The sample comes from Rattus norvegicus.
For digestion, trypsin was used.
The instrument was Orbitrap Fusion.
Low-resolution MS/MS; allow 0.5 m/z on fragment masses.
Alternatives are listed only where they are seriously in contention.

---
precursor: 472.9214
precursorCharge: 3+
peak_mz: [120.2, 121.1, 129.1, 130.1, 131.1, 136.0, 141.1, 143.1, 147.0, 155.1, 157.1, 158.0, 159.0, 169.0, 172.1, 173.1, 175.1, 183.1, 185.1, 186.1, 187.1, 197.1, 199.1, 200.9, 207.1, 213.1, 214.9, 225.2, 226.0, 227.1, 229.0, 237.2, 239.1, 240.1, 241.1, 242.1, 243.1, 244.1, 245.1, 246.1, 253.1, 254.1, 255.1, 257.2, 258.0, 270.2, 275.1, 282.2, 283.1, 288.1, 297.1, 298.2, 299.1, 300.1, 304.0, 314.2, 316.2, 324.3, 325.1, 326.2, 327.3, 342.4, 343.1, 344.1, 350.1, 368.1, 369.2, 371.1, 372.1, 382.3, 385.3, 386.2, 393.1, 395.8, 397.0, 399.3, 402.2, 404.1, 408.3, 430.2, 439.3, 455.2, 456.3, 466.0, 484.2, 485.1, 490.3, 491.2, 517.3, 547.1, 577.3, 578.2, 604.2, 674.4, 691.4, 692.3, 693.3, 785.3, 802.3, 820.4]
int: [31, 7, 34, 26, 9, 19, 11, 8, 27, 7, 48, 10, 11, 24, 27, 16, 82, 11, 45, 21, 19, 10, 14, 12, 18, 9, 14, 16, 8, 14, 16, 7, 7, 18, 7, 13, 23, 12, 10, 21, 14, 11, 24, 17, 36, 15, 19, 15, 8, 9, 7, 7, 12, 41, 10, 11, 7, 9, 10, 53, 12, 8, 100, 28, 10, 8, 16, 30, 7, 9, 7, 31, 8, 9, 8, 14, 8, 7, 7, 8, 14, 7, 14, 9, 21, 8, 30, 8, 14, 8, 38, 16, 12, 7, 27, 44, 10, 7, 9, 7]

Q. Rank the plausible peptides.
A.
#1 LAIEGLQDSFPAR (prob. 99%)

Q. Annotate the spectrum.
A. {"y1": 175.1, "y2": 246.1, "y3": 343.1, "y4": 490.3, "y5": 577.3, "y6": 692.3, "y7": 820.4, "b2": 185.1, "b3": 298.2, "b5": 484.2, "y3-NH3": 326.2, "b9-H2O^2": 455.2, "a3": 270.2, "a2 or y1-H2O": 157.1, "F immonium": 120.2, "b5+i": 485.1, "y4+i": 491.2, "y5+i": 578.2, "y6+i": 693.3}

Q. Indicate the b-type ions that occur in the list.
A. b2, b3 and b5.

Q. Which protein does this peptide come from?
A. Clavesin-1 (Clvs1, A6JFQ6), residues 204 to 216; number of other genes with the same peptide: 1.

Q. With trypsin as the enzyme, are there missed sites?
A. Missed cleavages: none.